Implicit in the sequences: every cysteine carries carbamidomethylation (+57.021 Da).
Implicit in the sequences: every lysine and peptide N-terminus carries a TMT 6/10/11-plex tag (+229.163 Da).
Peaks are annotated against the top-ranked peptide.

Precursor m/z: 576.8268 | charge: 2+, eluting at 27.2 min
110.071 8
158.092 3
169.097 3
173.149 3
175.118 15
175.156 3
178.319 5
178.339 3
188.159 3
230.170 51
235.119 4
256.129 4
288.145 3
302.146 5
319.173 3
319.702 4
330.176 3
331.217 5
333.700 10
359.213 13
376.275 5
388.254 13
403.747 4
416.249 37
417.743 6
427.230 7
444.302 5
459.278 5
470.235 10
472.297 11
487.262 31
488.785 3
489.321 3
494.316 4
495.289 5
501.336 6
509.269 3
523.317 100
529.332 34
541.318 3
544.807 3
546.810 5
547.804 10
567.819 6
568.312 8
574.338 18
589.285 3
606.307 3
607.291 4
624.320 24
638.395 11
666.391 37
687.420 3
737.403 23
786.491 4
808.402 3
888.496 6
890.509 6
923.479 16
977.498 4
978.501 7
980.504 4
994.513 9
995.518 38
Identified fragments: {"y1": 175.12, "y3": 319.17, "y5": 487.26, "y6": 624.32, "y7": 737.40, "b1": 416.25, "b2": 529.33, "b3": 666.39, "b5^2+": 417.74, "y1-NH3": 158.09, "y3-NH3": 302.15, "y5-NH3": 470.24, "y6-H2O": 606.31, "y6-NH3": 607.29, "a1": 388.25, "a2": 501.34, "a3": 638.40, "precursor-H2O^2+": 567.82, "precursor-NH3^2+": 568.31, "PA internal": 169.10, "HP internal": 235.12, "PAS internal": 256.13, "H immonium": 110.07, "whole tag": 230.17}
Best match: WIHPASGR
Confidence: 0.99
Modifications: only the fixed ones; Formula: C50[13C]4H82N15[15N]O12; Calculated monoisotopic mass: 1151.6403 Da; Matched intensity: 50%; Protein: GTP:AMP phosphotransferase AK3, mitochondrial (AK3, Q9UIJ7); Species: Homo sapiens; Precursor neutral mass: 1151.639 Da; Residues the ladder does not order: P4-A5, S6-G7

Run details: Organism: Homo sapiens. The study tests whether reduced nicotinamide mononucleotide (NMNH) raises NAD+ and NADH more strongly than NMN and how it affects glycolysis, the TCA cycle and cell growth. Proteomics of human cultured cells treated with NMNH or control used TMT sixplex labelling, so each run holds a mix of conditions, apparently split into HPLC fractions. Sample details: material: cultured cells. The digestion used trypsin. Acquisition details: instrument Orbitrap Fusion Lumos, fragmentation HCD.